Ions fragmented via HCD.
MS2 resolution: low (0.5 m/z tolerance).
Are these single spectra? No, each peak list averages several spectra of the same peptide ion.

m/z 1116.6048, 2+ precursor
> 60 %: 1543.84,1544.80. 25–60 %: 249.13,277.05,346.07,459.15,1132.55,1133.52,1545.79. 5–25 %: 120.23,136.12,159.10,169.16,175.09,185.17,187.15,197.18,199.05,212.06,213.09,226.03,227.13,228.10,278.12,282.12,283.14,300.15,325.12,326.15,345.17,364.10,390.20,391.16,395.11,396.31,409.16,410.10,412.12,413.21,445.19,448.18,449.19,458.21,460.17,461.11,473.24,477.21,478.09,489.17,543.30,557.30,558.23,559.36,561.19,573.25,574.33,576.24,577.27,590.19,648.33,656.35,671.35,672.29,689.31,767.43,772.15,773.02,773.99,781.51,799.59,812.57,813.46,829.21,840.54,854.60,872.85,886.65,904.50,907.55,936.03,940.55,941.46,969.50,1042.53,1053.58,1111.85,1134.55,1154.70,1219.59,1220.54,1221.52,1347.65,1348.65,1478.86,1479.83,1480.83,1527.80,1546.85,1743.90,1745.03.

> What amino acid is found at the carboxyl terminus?
Arginine, i.e. R.

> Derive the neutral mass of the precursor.
A neutral mass of 2231.195 Da follows from (m/z − 1.00728) × 2.

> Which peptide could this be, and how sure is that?
YLIVSLPVQSPGATASSLWSR
Est. probability: 99%

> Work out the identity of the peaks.
175.09: y1 +R; 448.18: y3 +WS; 561.19: y4 +L; 648.33: y5 +S; 907.55: y8 +TAS; 1132.55: y11 +PGA; 1219.59: y12 +S; 1347.65: y13 +Q; 1543.84: y15 +PV; 829.21: y16(2+) +L; 1743.90: y17 +S; 277.05: b2 +YL; 390.20: b3 +I; 489.17: b4 +V; 576.24: b5 +S; 689.31: b6 +L; 543.30: y4-18; 969.50: y19-18(2+); 558.23: b5-18; 671.35: b6-18; 249.13: a2; 159.10: immonium W; 672.29: b6-18+i; 1133.52: y11+i